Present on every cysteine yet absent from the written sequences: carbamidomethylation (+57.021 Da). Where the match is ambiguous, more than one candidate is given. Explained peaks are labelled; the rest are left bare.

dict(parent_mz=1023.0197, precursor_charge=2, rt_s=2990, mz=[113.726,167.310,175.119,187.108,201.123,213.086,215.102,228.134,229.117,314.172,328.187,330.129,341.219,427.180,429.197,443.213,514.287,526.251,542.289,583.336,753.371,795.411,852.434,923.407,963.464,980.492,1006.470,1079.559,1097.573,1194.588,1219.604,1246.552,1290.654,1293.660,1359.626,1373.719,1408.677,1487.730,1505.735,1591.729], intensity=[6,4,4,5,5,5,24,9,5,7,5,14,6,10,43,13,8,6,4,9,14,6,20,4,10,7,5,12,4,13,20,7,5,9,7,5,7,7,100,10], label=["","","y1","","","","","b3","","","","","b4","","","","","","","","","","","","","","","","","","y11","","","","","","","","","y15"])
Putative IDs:
  GGLLLGDEAPNFEANTTIGR (90%)
PTMs: none; Molecular formula: C88H141N25O31; Theoretical neutral mass: 2044.0225 Da; Precursor error: +1.1 ppm; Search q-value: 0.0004; Taxon: Bos taurus; Specificity: one end was not made by the enzyme

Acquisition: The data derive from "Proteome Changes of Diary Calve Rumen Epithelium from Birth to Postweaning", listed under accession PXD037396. Derived from Bos taurus. Sample conditions: strain: Holstein; material: rumen epithelium. For digestion, trypsin was used. Fragmentation was carried out by HCD, with Q Exactive HF as the instrument.